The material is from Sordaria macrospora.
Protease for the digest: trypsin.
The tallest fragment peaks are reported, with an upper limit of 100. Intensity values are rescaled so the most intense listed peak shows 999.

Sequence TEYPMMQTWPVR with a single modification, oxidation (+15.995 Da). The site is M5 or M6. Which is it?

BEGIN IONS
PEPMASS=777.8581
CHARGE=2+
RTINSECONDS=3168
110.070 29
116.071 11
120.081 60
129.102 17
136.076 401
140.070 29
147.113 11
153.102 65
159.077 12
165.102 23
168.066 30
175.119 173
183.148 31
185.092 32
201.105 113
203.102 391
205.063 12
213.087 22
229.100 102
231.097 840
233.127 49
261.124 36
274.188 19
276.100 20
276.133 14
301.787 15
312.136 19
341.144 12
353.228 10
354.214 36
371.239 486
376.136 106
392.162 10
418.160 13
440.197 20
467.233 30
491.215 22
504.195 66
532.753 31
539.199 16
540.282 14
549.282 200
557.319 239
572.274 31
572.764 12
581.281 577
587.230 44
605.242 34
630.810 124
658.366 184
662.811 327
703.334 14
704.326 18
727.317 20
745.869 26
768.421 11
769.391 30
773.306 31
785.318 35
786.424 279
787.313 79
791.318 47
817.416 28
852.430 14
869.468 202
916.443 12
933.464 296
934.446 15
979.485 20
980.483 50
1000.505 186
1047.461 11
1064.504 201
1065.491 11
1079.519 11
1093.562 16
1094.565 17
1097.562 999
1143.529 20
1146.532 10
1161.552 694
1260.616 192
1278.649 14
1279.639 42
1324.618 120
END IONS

The site is M6, that is, TEYPMM(+15.99)QTWPVR. Modification at M6 explains y7^2+ at 467.233 and y7 at 933.464; modification at M5 does not.

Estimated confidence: 99%
Ion assignments: 175.119 y1, 274.188 y2, 371.239 y3, 557.319 y4, 658.366 y5, 786.424 y6, 933.464 y7, 467.233 y7^2+, 1064.504 y8, 532.753 y8^2+, 1161.552 y9, 581.281 y9^2+, 1324.618 y10, 662.811 y10^2+, 231.097 b2, 491.215 b4, 353.228 y3-18, 354.214 y3-17, 768.421 y6-18, 769.391 y6-17, 1000.505 y8-64, 549.282 y9-64^2+, 572.274 y9-18^2+, 572.764 y9-17^2+, 1260.616 y10-64, 630.810 y10-64^2+, 213.087 b2-18, 203.102 a2, 201.105 int(PM-28), 229.100 int(PM), 233.127 int(YP-28), 261.124 int(YP), 276.100 int(M(+15.99)Q), 376.136 int(PMM(+15.99)), 392.162 int(YPM), 504.195 int(PMM(+15.99)Q), 539.199 int(YPMM(+15.99)), 605.242 int(PMM(+15.99)QT), 791.318 int(PMM(+15.99)QTW), 136.076 Y immonium